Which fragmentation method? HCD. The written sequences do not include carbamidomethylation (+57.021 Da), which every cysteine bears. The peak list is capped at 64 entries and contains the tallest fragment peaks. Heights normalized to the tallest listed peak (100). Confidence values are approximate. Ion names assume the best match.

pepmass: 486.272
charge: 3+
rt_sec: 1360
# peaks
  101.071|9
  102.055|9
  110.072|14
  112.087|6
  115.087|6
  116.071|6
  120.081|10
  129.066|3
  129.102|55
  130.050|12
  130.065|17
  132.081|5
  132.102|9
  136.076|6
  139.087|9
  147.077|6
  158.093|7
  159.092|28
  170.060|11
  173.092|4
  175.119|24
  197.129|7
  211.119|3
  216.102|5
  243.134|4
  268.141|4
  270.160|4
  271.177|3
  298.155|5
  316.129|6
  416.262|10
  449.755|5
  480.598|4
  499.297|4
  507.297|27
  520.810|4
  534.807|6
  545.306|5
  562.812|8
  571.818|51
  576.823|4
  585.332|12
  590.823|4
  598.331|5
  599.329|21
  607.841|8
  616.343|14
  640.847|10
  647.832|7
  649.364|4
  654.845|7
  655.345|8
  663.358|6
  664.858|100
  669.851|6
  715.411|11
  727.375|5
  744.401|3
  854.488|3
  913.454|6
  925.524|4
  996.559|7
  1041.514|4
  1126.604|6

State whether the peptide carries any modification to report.
No, nothing to report.

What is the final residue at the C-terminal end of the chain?
Arginine, i.e. R.

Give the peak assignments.
  175.119 y1
  416.262 y3
  545.306 y4
  616.343 y5
  715.411 y6
  507.297 y9^2
  571.818 y10^2
  664.858 y11^2
  158.093 b2^2
  271.177 y2-NH3
  598.331 y5-H2O
  854.488 y7-NH3
  925.524 y8-NH3
  996.559 y9-NH3
  562.812 y10-H2O^2
  298.155 b2-NH3
  480.598 parent-NH3^3
  316.129 int WE
  101.071 imm. Q
  102.055 imm. E
  112.087 imm. R-NH3
  159.092 imm. W

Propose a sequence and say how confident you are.
KWEAARVAEQLR (confidence 99%)

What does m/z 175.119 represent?
The annotation at m/z 175.119 is y1, which stands for the last residue (R), charge 1+.